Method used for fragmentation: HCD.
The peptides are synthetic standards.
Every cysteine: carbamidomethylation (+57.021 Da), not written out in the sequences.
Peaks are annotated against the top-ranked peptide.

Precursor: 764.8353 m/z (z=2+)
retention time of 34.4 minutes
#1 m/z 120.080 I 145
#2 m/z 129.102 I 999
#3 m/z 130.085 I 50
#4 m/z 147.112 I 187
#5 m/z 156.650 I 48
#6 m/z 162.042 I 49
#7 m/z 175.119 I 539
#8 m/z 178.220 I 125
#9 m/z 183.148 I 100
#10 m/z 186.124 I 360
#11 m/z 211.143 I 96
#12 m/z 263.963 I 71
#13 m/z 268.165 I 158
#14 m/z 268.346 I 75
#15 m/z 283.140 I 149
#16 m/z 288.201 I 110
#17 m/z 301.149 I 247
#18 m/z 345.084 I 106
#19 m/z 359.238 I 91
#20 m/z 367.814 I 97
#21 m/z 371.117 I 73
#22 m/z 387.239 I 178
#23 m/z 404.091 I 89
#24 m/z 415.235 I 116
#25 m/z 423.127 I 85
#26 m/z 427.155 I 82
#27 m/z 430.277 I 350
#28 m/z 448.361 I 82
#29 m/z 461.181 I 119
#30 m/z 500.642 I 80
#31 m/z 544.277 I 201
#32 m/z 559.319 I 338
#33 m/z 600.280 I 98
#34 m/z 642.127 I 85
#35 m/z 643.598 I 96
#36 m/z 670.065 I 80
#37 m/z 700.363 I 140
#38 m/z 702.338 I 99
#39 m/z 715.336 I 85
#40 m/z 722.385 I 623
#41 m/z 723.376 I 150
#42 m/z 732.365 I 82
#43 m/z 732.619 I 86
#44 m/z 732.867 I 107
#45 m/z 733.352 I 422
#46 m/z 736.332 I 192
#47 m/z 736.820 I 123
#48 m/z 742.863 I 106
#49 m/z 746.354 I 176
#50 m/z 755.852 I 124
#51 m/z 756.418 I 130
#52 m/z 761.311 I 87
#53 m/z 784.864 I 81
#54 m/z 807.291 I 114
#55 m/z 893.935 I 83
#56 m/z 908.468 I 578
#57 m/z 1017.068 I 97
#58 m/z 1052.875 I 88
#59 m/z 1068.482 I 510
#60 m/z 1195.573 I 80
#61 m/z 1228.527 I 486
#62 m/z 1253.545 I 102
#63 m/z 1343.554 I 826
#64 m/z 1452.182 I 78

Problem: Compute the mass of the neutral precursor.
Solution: That works out to 1527.656 Da: (m/z − 1.00728) × 2.

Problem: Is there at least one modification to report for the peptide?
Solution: Modifications to report: none.

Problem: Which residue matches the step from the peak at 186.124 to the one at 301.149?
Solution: Peak-to-peak difference 115.025; matches aspartate (D), residue mass 115.027.

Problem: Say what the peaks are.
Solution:
175.119,y1
288.201,y2
359.238,y3
430.277,y4
559.319,y5
722.385,y6
908.468,y7
1068.482,y8
1228.527,y9
1343.554,y10
736.332,y11++
186.124,b2
301.149,b3
461.181,b4
807.291,b6
283.140,b3-H2O

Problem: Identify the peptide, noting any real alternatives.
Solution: GKDCCWYEAALR
Certainty: 0.99
Alternative assignments: none